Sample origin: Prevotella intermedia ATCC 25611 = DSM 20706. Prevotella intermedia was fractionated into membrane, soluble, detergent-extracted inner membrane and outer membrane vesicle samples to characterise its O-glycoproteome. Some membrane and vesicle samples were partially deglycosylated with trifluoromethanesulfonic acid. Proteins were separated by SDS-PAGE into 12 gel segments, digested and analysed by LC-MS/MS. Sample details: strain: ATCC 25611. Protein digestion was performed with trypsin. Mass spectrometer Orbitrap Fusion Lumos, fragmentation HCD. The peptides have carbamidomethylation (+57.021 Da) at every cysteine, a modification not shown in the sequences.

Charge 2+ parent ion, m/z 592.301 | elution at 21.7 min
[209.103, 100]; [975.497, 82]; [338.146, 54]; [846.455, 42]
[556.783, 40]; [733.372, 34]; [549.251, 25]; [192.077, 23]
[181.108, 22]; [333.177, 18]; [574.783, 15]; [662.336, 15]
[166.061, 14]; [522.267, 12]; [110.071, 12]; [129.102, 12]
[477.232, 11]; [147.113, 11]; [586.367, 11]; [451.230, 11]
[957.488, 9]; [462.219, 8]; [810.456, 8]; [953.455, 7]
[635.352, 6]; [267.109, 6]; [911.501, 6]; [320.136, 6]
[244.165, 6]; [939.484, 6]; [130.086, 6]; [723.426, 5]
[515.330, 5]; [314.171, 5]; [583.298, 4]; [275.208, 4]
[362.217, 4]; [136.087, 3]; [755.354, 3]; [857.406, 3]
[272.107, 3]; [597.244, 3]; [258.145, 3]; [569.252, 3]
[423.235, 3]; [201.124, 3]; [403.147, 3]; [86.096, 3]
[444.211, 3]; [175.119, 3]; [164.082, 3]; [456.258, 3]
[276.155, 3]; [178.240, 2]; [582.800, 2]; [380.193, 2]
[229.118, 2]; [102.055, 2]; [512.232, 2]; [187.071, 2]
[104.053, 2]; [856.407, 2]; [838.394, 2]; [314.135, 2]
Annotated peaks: {"y1+": 147.113, "y2+": 276.155, "y3+": 333.177, "y4+": 462.219, "y5+": 549.251, "y6+": 662.336, "y7+": 733.372, "y8+": 846.455, "y9+": 975.497, "y10++": 556.783, "b2+": 209.103, "b3+": 338.146, "b4+": 451.230, "b5+": 522.267, "b6+": 635.352, "y1-H2O+": 129.102, "y1-NH3+": 130.086, "y2-H2O+": 258.145, "y4-H2O+": 444.211, "y9-H2O+": 957.488, "b3-H2O+": 320.136, "a2+": 181.108, "a4+": 423.235, "precursor-H2O++": 583.298, "int EG": 187.071, "int IS": 201.124, "int HE": 267.109, "int EIA": 314.171, "int HEI": 380.193, "int SEGE": 403.147, "Imm-L/I": 86.096, "Imm-E": 102.055, "Imm-H": 110.071}
What it could be:
1. AHEIAISEGEK (confidence 99%)
Mods: none; Monoisotopic mass: 1182.5881 Da; Backbone bonds with an ion: 10 of 10; Specificity: one end was not made by the enzyme; Stretches of unproven order: none